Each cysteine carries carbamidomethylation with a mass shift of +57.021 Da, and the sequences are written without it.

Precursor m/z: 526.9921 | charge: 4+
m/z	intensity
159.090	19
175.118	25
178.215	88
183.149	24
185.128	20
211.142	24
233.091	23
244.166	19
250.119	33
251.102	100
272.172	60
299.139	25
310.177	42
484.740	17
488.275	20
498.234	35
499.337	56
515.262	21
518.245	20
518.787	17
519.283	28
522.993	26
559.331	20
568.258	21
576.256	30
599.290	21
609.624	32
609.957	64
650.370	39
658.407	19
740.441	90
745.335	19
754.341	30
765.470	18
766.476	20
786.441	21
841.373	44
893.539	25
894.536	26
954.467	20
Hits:
1. DYDRDKDDKISWEEYK - 0.90
Chemical formula: C92H133N23O34
Calculated monoisotopic mass: 2103.9385 Da
Explained intensity: 35%
Backbone bonds with an ion: 8 of 15
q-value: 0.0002
Order not fixed by the main ion series: D3-D7, D8-K9, Y15-K16
Ion assignments:
| m/z | ion |
|---|---|
| 310.177 | y2 |
| 568.258 | y4 |
| 754.341 | y5 |
| 841.373 | y6 |
| 954.467 | y7 |
| 599.290 | y9^2 |
| 609.624 | y14^3 |
| 498.234 | y15^4 |
| 576.256 | b9^2 |
| 251.102 | a2 |
| 159.090 | imm(W) |
| 609.957 | y14^3 iso1 |

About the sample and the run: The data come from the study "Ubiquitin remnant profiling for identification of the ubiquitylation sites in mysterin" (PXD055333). Organism of origin: Homo sapiens. The sample: strain: HEK293T; material: cells; genotype: mysterin RING finger and ATPase mutant (H4014N/K2426A/K2775A) overexpression; extract: K-ε-GG ubiquitin remnant peptide enrichment. Digestion: trypsin. Mass spectrometer: Orbitrap Fusion Lumos. Fragmentation method: HCD.